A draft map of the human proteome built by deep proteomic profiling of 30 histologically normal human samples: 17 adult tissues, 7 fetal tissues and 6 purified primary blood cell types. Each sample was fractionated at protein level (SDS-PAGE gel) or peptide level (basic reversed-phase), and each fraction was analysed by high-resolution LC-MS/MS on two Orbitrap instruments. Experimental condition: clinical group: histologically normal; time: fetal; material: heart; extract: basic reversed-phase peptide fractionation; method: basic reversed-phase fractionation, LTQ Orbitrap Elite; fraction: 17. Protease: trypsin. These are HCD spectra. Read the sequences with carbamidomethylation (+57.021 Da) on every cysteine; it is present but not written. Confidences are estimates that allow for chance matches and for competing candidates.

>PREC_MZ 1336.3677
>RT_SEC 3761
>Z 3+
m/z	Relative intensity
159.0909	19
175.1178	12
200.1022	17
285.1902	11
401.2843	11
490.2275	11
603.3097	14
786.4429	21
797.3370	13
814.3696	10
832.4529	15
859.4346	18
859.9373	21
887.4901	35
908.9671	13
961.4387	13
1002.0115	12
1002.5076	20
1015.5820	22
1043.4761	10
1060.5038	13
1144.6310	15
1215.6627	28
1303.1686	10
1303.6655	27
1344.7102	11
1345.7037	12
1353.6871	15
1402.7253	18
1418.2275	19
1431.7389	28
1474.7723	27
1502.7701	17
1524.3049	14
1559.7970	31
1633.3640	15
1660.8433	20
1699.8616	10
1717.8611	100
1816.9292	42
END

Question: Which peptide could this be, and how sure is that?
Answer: AGALNSNDAFVLKTPSAAYLWVGTGASEAEKTGAQELLR [99%]

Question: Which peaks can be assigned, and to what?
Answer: {"W immonium": 159.0909, "y1": 175.1178, "b3": 200.1022, "y3": 401.2843, "PSAAY internal": 490.2275, "PSAAYL internal": 603.3097, "y7": 786.4429, "b9-17": 797.3370, "b9": 814.3696, "y17^2": 859.4346, "y17^2+i": 859.9373, "y8": 887.4901, "y18^2": 908.9671, "b10": 961.4387, "y19^2": 1002.0115, "y19^2+i": 1002.5076, "y9": 1015.5820, "b11-17": 1043.4761, "b11": 1060.5038, "y10": 1144.6310, "y11": 1215.6627, "y25^2": 1303.1686, "y25^2+i": 1303.6655, "y12": 1344.7102, "y12+i": 1345.7037, "y26^2": 1353.6871, "b14": 1402.7253, "y13": 1431.7389, "y14": 1502.7701, "y15": 1559.7970, "y16": 1660.8433, "y17-18": 1699.8616, "y17": 1717.8611, "y18": 1816.9292}

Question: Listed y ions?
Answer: y1, y3, y7, y8, y9, y10, y11, y12, y13, y14, y15, y16, y17, y18, y19, y25 and y26.